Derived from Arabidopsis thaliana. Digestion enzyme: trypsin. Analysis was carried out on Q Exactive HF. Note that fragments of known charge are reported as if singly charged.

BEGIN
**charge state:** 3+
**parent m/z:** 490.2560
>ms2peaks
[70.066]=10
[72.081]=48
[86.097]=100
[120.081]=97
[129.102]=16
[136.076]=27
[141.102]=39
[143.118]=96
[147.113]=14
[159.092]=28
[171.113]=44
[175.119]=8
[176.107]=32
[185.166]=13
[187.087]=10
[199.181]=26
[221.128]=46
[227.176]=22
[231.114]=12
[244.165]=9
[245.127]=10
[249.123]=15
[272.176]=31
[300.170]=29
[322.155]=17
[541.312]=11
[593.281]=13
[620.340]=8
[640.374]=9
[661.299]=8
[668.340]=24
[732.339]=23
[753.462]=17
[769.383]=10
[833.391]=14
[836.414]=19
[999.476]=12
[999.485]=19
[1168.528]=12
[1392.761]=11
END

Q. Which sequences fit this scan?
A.
1) AVLWYTDTM(ox)KPK (very strong, 99%)

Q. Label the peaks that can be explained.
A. 86.097 = Imm-L/I, 143.118 = a2, 72.081 = Imm-V, 171.113 = b2, 272.176 = internal LW-CO, 300.170 = internal LW, 159.092 = Imm-W, 136.076 = Imm-Y, 999.485 = y8, 836.414 = y7, 129.102 = y1-H2O, 147.113 = y1, 593.281 = y9 2+, 1168.528 = y9-NH3, 70.066 = Imm-P, 244.165 = y2, 620.340 = y5

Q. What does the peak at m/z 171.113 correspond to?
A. What appears at m/z 171.113 is b2, namely the first 2 residues (AV), charge 1+.

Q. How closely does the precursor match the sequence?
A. The mass error is +2.0 ppm, as the calculated m/z is 490.2550.

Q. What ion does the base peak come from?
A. The signal at m/z 86.097 is annotated Imm-L/I: the immonium ion of leucine or isoleucine.

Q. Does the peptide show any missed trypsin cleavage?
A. The peptide contains none.